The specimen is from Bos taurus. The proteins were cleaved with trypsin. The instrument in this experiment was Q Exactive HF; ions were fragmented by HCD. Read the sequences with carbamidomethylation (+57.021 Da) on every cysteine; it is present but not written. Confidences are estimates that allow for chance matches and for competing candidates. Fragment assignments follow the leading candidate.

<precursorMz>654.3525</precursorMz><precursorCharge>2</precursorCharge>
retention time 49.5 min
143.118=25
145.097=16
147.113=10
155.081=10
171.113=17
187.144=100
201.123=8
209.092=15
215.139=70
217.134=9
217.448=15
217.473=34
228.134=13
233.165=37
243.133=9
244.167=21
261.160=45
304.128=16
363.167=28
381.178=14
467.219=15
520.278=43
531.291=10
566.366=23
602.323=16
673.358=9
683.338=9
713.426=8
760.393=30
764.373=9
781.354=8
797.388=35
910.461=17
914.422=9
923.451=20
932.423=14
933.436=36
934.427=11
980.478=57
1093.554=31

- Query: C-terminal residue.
  Arginine, written R.

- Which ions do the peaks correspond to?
  187.144 a2
215.139 b2
531.291 y4
602.323 y5
673.358 y6
760.393 y7
923.451 y8
980.478 y9
1093.554 y10

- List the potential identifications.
  TLIGYSAAELNR
Confidence: 0.99

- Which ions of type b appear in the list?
  b2.

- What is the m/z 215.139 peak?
  At m/z 215.139: b2, corresponding to the first 2 residues (TL), charge 1+.

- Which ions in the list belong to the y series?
  y4, y5, y6, y7, y8, y9 and y10.